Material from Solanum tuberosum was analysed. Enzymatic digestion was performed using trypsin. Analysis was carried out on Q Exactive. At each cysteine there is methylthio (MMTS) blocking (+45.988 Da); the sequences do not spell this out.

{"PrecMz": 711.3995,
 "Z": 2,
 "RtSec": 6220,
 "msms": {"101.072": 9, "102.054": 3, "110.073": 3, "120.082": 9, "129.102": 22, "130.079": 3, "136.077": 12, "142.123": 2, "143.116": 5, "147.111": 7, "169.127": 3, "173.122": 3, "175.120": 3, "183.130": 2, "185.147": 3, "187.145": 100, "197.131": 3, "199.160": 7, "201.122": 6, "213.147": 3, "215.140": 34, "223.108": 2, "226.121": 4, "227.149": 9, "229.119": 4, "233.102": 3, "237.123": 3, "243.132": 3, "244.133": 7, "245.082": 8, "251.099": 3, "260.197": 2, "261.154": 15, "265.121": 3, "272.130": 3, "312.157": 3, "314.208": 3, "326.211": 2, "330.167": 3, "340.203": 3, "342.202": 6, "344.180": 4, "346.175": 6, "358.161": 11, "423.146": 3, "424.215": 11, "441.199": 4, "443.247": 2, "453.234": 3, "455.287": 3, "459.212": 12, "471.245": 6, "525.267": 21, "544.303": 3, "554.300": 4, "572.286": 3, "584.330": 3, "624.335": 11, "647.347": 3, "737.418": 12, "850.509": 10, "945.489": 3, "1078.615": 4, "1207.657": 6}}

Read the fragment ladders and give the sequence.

Neutral precursor mass: 1420.784 Da, from m/z 711.3995 at charge 2+.

We read the y series from the C-terminus, starting from water plus a proton (19.018):
y1 147.111: +128.093 = K
y2 261.154: +114.043 = N
y3 424.215: +163.061 = Y
y4 525.267: +101.052 = T
y5 624.335: +99.068 = V
y6 737.418: +113.083 = L/I
y7 850.509: +113.091 = L/I
y9 1078.615: +228.106 = a gap (could be D + L/I, or E + V, or M + P, in either order)
y10 1207.657: +129.042 = E
Beyond the last y ion, up to the whole peptide (MH+): 214.13 = a gap (could be L/I + T, in either order)

Reading the b ions from the N-terminus, with a proton (1.007) as the start:
b2 215.140: +214.133 = a gap (could be L/I + T, in either order)
b3 344.180: +129.040 = E
b4 459.212: +115.032 = D
b5 572.286: +113.074 = L/I

Sequence with mass gaps: [214.133]EDLLLVTYNK. Leu and Ile weigh the same, so both are written L.

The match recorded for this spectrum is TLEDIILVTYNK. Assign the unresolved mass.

- TL: calculated 214.132, observed 214.133
Total: 1420.781 Da calculated, 1420.784 Da from the precursor.

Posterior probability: 0.99
Ions assigned: 147.111 [y1] | 261.154 [y2] | 424.215 [y3] | 525.267 [y4] | 624.335 [y5] | 737.418 [y6] | 850.509 [y7] | 1078.615 [y9] | 1207.657 [y10] | 215.140 [b2] | 344.180 [b3] | 459.212 [b4] | 572.286 [b5] | 129.102 [y1-H2O] | 244.133 [y2-NH3] | 197.131 [b2-H2O] | 441.199 [b4-H2O] | 187.145 [a2] | 201.122 [internal-VT] | 229.119 [internal-DI] | 243.132 [internal-LE] | 314.208 [internal-LVT] | 342.202 [internal-DII] | 358.161 [internal-LED] | 455.287 [internal-DIIL] | 471.245 [internal-LEDI] | 102.054 [imm. E] | 136.077 [imm. Y]